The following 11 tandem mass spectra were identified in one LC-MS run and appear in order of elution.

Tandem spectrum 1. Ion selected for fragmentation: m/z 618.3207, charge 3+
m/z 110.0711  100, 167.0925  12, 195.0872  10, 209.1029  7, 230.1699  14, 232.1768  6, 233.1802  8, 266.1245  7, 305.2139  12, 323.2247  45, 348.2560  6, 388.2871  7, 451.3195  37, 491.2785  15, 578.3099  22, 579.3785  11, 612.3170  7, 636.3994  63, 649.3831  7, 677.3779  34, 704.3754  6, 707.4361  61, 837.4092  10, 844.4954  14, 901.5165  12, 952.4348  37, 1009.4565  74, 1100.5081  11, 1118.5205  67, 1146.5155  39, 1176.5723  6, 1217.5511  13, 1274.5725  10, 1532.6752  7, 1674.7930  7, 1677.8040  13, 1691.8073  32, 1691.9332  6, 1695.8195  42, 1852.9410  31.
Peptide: [TMTpro]-ADSVC[Carbamidomethyl]DGHAGQK[TMTpro] - confident
Interpreted peaks:
imm. H	110.0711
internal-GH-CO	167.0925
internal-GH	195.0872
internal-HA	209.1029
internal-GHA	266.1245
cleaved tag	305.2139
a1	348.2560
y1	451.3195
b2	491.2785
b3	578.3099
y2	579.3785
p-H2O+++	612.3170
y3	636.3994
a4	649.3831
b4	677.3779
y4	707.4361
b5	837.4092
y5	844.4954
y6	901.5165
b6	952.4348
b7	1009.4565
a8	1118.5205
b8	1146.5155
y8	1176.5723
b9	1217.5511
b10	1274.5725
p	1852.9410

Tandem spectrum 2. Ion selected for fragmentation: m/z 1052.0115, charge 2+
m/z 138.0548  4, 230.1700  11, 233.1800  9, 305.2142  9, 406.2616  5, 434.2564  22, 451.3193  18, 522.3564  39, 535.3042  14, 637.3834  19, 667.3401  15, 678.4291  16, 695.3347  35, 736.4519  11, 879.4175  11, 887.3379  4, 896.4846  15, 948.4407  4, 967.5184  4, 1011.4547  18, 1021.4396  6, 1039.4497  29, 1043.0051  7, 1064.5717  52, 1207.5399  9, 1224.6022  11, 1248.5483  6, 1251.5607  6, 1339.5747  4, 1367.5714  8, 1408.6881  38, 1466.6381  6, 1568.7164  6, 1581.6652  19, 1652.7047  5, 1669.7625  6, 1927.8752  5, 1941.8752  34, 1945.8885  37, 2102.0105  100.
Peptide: [TMTpro]-ETC[Carbamidomethyl]PSC[Carbamidomethyl]PAC[Carbamidomethyl]VDAK[TMTpro] - confident
Interpreted peaks:
cleaved tag	305.2142
a1	406.2616
b1	434.2564
y1	451.3193
y2	522.3564
b2	535.3042
y3	637.3834
a3	667.3401
b3	695.3347
y4	736.4519
b5	879.4175
y5	896.4846
y6	967.5184
a6	1011.4547
b6-H2O	1021.4396
b6	1039.4497
p-H2O++	1043.0051
y7	1064.5717
b8	1207.5399
y8	1224.6022
a9	1339.5747
b9	1367.5714
y10	1408.6881
b10	1466.6381
y11	1568.7164
b11	1581.6652
b12	1652.7047
y12	1669.7625

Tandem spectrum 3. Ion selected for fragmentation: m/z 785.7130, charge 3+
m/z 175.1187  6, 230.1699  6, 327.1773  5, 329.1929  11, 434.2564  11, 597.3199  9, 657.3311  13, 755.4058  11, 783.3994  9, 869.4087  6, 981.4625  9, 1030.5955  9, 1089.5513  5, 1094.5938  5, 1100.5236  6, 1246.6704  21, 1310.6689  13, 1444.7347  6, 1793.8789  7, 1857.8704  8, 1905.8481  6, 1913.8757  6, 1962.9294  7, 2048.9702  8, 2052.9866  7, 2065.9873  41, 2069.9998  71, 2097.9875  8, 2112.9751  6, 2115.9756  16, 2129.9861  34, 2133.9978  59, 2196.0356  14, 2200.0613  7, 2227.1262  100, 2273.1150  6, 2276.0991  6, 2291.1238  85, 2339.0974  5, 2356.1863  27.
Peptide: [TMTpro]-EYWM[Oxidation]DSEGEM[Oxidation]K[TMTpro]PGR - fairly confident
Interpreted peaks:
y1	175.1187
y3	329.1929
b1	434.2564
b2	597.3199
a3	755.4058
b3	783.3994
b5-CH4SO	981.4625
y7-CH4SO	1030.5955
y7	1094.5938
y9-CH4SO	1246.6704
y9	1310.6689
y13-CH4SO	1857.8704
b11-CH4SO	1962.9294

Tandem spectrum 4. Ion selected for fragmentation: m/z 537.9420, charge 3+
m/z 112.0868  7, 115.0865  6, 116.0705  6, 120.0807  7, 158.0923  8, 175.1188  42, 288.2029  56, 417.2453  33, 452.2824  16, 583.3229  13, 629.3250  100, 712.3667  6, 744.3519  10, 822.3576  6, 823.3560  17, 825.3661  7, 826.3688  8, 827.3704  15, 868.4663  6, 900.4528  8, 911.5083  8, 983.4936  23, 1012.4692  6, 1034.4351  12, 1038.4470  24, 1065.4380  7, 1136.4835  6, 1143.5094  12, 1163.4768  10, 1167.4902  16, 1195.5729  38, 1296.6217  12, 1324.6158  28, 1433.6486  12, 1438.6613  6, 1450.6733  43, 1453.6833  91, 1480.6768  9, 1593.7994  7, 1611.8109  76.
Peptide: [TMTpro]-FMERDPDELR - confident
Interpreted peaks:
imm. R-NH3	112.0868
imm. F	120.0807
y1-NH3	158.0923
y1	175.1188
y2	288.2029
y3	417.2453
b1	452.2824
b2	583.3229
y5	629.3250
b3	712.3667
y6	744.3519
b4	868.4663
y7	900.4528
b5	983.4936
y8-NH3	1012.4692
y9-NH3	1143.5094
b7	1195.5729
a8	1296.6217
b8	1324.6158
p	1611.8109

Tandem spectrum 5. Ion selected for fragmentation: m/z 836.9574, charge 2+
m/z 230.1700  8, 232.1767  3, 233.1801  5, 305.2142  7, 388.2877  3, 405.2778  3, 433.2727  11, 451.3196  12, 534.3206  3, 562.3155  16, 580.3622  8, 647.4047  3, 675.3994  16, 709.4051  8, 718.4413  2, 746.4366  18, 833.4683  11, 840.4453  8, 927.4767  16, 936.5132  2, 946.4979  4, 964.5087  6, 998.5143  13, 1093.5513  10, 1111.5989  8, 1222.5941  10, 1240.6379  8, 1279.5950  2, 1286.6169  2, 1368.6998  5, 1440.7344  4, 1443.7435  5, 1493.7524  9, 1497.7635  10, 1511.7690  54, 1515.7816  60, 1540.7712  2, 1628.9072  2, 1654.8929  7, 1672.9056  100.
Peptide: [TMTpro]-QELASMEEK[TMTpro] - confident
Interpreted peaks:
cleaved tag	305.2142
a1	405.2778
b1	433.2727
y1	451.3196
a2	534.3206
b2	562.3155
y2	580.3622
a3	647.4047
b3	675.3994
y3	709.4051
a4	718.4413
b4	746.4366
b5	833.4683
y4	840.4453
y5	927.4767
a6	936.5132
b6-H2O	946.4979
b6	964.5087
y6	998.5143
b7	1093.5513
y7	1111.5989
b8	1222.5941
y8	1240.6379
p	1672.9056

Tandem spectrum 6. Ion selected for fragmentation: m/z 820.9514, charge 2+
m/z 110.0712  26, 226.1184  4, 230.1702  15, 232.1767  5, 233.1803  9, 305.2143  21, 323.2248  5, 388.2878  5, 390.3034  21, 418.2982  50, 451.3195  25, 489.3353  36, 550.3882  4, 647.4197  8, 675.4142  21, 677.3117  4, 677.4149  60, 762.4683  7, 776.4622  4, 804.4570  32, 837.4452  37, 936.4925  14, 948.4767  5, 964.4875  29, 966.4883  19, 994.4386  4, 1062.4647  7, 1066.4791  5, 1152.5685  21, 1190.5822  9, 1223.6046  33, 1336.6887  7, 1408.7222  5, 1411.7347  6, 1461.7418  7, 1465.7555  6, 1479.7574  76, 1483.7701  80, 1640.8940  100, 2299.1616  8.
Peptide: [TMTpro]-IAWEC[Carbamidomethyl]PEK[TMTpro] - confident
Interpreted peaks:
cleaved tag	305.2143
a1	390.3034
b1	418.2982
y1	451.3195
b2	489.3353
a3	647.4197
b3	675.4142
y3	677.4149
a4	776.4622
b4	804.4570
y4	837.4452
a5	936.4925
y5-H2O	948.4767
b5	964.4875
y5	966.4883
y6	1152.5685
b7	1190.5822
y7	1223.6046
p	1640.8940

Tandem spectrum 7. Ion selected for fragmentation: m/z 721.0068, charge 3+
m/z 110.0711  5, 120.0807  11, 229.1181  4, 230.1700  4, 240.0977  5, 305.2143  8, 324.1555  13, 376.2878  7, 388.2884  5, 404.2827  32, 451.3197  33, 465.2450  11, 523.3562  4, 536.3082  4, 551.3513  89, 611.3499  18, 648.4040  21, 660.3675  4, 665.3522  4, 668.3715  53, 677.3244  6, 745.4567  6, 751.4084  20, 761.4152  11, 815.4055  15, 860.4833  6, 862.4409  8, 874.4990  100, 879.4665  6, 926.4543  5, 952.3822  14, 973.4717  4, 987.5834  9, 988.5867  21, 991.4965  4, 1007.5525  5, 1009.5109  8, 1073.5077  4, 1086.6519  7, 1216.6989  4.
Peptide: [TMTpro]-C[Carbamidomethyl]PDC[Carbamidomethyl]DMAFVTSGELVR - fairly confident
Interpreted peaks:
imm. F	120.0807
cleaved tag	305.2143
b1	465.2450
y6	660.3675
b3	677.3244
y7	761.4152
y8	860.4833
b5	952.3822
y9	1007.5525
Likely also present: [TMTpro]-VFPPEIVEQM[Oxidation]GC[Carbamidomethyl]K[TMTpro] (3+), giving y1 451.3197, b2 551.3513, y2 611.3499, b3 648.4040, y3 668.3715, b4 745.4567, y4 815.4055, b5 874.4990, b6 987.5834, b7 1086.6519

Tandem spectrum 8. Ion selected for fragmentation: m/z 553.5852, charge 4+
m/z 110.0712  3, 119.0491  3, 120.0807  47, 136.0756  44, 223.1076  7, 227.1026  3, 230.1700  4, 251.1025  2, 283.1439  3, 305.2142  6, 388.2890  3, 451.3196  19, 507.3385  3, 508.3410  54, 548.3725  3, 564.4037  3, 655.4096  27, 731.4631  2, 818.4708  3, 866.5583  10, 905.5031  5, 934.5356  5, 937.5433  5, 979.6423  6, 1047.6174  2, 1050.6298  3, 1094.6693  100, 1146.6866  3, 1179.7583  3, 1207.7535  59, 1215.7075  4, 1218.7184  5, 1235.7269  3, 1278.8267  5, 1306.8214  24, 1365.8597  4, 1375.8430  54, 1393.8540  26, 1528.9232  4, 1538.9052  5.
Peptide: [TMTpro]-EK[TMTpro]LDLVSYFGK[TMTpro] - confident
Interpreted peaks:
imm. F	120.0807
imm. Y	136.0756
internal-SY-CO	223.1076
internal-SY	251.1025
cleaved tag	305.2142
y1	451.3196
y2	508.3410
y3	655.4096
y4	818.4708
b2	866.5583
y5	905.5031
b3	979.6423
b4	1094.6693
a5	1179.7583
b5	1207.7535
a6	1278.8267
b6	1306.8214
a7	1365.8597
b7-H2O	1375.8430
b7	1393.8540
b8-H2O	1538.9052

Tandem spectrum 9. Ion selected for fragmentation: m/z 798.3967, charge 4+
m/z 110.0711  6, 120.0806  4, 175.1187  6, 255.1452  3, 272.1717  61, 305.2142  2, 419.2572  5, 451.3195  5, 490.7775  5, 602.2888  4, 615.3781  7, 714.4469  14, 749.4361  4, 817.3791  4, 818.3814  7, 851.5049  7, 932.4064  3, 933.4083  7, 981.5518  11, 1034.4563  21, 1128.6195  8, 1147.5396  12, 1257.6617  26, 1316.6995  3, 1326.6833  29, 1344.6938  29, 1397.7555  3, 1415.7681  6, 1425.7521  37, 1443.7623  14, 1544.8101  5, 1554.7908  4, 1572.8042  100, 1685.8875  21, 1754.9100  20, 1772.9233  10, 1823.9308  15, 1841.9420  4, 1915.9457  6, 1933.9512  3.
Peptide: [TMTpro]-NPVVHEFESVELSC[Carbamidomethyl]IITDSQTNDPR - fairly confident
Interpreted peaks:
imm. H	110.0711
imm. F	120.0806
y1	175.1187
y2-NH3	255.1452
y2	272.1717
cleaved tag	305.2142
b1	419.2572
b6++	490.7775
y5	602.2888
b3	615.3781
b4	714.4469
y7	817.3791
b5	851.5049
y8	932.4064

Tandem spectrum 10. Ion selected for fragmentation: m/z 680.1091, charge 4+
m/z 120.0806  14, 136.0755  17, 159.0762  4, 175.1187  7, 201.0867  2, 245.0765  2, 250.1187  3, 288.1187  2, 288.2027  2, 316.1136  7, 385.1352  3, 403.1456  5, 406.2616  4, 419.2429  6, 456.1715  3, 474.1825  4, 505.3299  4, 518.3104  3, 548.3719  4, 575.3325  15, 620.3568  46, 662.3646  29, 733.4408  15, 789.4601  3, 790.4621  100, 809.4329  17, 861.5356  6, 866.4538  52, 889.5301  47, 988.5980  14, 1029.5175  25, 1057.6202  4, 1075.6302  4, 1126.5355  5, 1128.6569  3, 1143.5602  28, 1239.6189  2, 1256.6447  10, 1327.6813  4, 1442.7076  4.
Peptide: [TMTpro]-TVDIGVVSAEDALNYGFSGVMLR - confident
Interpreted peaks:
imm. F	120.0806
imm. Y	136.0755
internal-SA	159.0762
y1	175.1187
internal-AE	201.0867
internal-ED	245.0765
internal-SAE	288.1187
y2	288.2027
internal-AED	316.1136
internal-SAED	403.1456
b1	406.2616
y3	419.2429
b2	505.3299
y4	518.3104
y5	575.3325
b3	620.3568
y6	662.3646
b4	733.4408
b5	790.4621
y7	809.4329
a6	861.5356
y8	866.4538
b6	889.5301
b7	988.5980
y9	1029.5175
b8-H2O	1057.6202
b8	1075.6302
y10-NH3	1126.5355
b9-H2O	1128.6569
y10	1143.5602
y11-NH3	1239.6189
y11	1256.6447
y12	1327.6813
y13	1442.7076

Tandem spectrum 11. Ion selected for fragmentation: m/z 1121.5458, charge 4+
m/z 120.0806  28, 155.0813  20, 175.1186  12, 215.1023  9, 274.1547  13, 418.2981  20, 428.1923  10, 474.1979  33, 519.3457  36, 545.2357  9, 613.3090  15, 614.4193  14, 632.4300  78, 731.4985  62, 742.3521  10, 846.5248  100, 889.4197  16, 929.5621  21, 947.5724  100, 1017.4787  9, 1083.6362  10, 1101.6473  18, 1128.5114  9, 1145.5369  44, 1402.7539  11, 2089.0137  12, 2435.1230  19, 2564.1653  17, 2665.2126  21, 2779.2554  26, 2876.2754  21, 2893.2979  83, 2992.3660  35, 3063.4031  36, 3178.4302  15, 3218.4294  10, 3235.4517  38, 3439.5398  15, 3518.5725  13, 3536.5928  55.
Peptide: [TMTpro]-LTIVDTPGFGDAVNNTEC[Carbamidomethyl]WRPVAEYIDQQFEQYFR - confident
Interpreted peaks:
imm. F	120.0806
internal-PG	155.0813
y1	175.1186
internal-VD	215.1023
b1	418.2981
internal-PGFGD	474.1979
b2	519.3457
internal-PGFGDA	545.2357
y4	613.3090
b3-H2O	614.4193
b3	632.4300
b4	731.4985
y5	742.3521
b5	846.5248
y6	889.4197
b6-H2O	929.5621
b6	947.5724
y7	1017.4787
b8-H2O	1083.6362
b8	1101.6473
y8-NH3	1128.5114
y8	1145.5369
b11-H2O	1402.7539
y16	2089.0137
y18	2435.1230
y19	2564.1653
y20	2665.2126
y21	2779.2554
y22-NH3	2876.2754
y22	2893.2979
y23	2992.3660
y24	3063.4031
y25	3178.4302
y26-NH3	3218.4294
y26	3235.4517
y28	3439.5398
y29-H2O	3518.5725
y29	3536.5928

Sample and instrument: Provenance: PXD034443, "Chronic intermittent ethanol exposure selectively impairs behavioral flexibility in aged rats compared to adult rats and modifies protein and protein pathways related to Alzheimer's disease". In terms of species, the sample is from Rattus norvegicus. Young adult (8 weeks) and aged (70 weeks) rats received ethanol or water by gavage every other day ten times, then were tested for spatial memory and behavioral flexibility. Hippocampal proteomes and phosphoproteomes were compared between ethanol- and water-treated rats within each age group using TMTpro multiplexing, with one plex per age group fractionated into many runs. Experimental condition: material: hippocampus; time: aged (70 weeks old at start); tmt mix: ethanol gavage and water gavage rats; fraction: 17. The protease here was trypsin. Instrument of acquisition: Q Exactive HF.